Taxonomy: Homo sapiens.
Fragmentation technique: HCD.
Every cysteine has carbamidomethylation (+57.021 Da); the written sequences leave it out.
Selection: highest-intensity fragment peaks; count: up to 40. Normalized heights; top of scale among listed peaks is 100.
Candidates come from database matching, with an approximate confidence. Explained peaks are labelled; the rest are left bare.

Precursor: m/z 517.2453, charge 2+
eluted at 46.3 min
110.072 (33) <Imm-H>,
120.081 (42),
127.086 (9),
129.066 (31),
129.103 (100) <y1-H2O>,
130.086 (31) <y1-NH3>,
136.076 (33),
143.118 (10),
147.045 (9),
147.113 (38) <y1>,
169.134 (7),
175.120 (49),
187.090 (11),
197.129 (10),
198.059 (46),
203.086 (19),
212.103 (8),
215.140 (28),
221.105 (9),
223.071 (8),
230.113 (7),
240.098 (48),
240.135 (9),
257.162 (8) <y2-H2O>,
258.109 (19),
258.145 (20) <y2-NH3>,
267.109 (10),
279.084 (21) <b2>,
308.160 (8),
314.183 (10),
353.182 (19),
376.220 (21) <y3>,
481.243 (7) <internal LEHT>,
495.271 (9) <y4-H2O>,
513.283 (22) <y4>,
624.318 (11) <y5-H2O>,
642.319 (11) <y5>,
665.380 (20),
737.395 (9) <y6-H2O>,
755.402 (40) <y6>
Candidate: M[+15.9949]MLEHTQK (0.55) or MM[+15.9949]LEHTQK (0.45)
Positional isomers that this scan does not fully resolve.
Protein match: Guanylate-binding protein 6 (GBP6, Q6ZN66); Position in protein: 547-554; Observed mass: 1032.476 Da